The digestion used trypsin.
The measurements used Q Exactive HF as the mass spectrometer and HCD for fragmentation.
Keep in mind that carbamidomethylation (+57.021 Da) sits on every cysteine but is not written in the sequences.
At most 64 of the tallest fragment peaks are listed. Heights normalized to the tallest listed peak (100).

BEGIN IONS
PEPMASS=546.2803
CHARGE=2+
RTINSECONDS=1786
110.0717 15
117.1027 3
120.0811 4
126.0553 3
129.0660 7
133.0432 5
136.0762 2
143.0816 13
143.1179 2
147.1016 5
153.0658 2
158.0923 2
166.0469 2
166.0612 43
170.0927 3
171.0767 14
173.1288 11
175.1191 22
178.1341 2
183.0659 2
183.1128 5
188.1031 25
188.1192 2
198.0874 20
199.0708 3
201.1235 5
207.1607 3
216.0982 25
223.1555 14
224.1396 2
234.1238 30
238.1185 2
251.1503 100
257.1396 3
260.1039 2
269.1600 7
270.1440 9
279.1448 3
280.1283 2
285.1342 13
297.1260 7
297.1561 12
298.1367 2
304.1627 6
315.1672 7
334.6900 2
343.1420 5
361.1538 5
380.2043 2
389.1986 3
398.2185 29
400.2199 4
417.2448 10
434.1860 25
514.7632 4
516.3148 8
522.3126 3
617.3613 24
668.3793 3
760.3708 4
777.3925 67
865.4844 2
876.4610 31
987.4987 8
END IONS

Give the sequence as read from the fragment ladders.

The precursor at m/z 546.2803 with charge 2+ has a neutral mass of 1090.546 Da.

Start at 19.018 (water plus a proton) and follow the y series from the C-terminus:
y1 175.1191: +156.1013 = R
y2 304.1627: +129.0436 = E
y3 417.2448: +113.0821 = L/I
y4 516.3148: +99.0700 = V
y5 617.3613: +101.0465 = T
y6 777.3925: +160.0312 = C(+57.02)
y7 876.4610: +99.0685 = V
Step from the last y ion to MH+: 215.09 = a mass that would fit N + T, or Q + S

With a proton (1.007) as the starting point, the b ladder from the N-terminus reads:
b2 216.0982: +215.0909 = a mass that would fit N + T, or Q + S
b3 315.1672: +99.0690 = V

From these steps alone: <215.0909>VCTVLER. Read L as L or I.

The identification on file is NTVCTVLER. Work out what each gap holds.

215.0909 Da is NT, whose residues add up to 215.091.
The peptide's calculated mass is 1090.544 Da.

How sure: 0.99
Identified fragments: 133.0432 = imm. C(cam), 158.0923 = y1-NH3+, 175.1191 = y1+, 188.1031 = a2+, 198.0874 = b2-H2O+, 199.0708 = b2-NH3+, 216.0982 = b2+, 297.1561 = b3-H2O+, 298.1367 = b3-NH3+, 304.1627 = y2+, 315.1672 = b3+, 343.1420 = TVC-H2O internal, 361.1538 = TVC internal, 389.1986 = y6++, 400.2199 = y3-NH3+, 417.2448 = y3+, 516.3148 = y4+, 617.3613 = y5+, 760.3708 = y6-NH3+, 777.3925 = y6+, 876.4610 = y7+